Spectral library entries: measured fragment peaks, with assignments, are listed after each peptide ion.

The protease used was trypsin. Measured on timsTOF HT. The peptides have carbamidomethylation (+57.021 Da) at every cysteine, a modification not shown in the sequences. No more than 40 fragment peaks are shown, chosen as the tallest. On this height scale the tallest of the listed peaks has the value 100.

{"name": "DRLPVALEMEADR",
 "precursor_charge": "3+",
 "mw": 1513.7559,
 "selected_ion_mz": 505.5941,
 "data": [[243.14, 2, "internal-LE"], [272.14, 2, "b2"], [343.16, 2], [361.18, 6, "y3"], [361.19, 8], [368.19, 2, "b3-NH3"], [385.22, 12, "b3"], [386.21, 2], [438.32, 2], [456.26, 2], [466.32, 1, "internal-RLPV"], [472.22, 4, "y4-H2O"], [490.23, 37, "y4"], [491.24, 2], [553.34, 10], [553.35, 12, "a5"], [573.33, 2], [580.36, 3], [581.34, 35, "b5"], [604.25, 2], [621.27, 94, "y5"], [624.38, 17, "a6"], [625.40, 2], [652.38, 100, "b6"], [652.40, 4], [732.30, 13, "y6-H2O"], [734.29, 3], [737.47, 12, "a7"], [750.31, 70, "y6"], [753.29, 2], [765.46, 19, "b7"], [769.44, 1], [827.37, 5], [845.38, 2, "y7-H2O"], [863.39, 19, "y7"], [866.50, 2], [866.52, 2, "a8"], [894.50, 18, "b8"], [934.42, 4], [934.44, 2, "y8"]]}
Est. probability: 99%

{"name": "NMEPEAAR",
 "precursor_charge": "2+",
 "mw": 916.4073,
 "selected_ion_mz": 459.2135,
 "data": [[317.19, 2, "y3"], [318.14, 2], [357.19, 1], [358.13, 2], [368.23, 2], [375.13, 4, "b3"], [407.26, 1], [428.25, 1], [431.23, 1], [433.18, 2], [446.24, 3, "y4"], [446.25, 2], [488.26, 5], [525.27, 3], [526.26, 3, "y5-NH3"], [530.25, 2], [531.26, 1], [543.29, 100, "y5"], [545.28, 2], [577.79, 1], [601.34, 3], [654.30, 1], [654.32, 10, "y6-H2O"], [655.31, 1, "y6-NH3"], [672.33, 53, "y6"], [672.38, 13], [721.31, 3], [755.42, 2], [805.37, 4], [813.36, 14], [819.41, 3]]}
Est. probability: 99%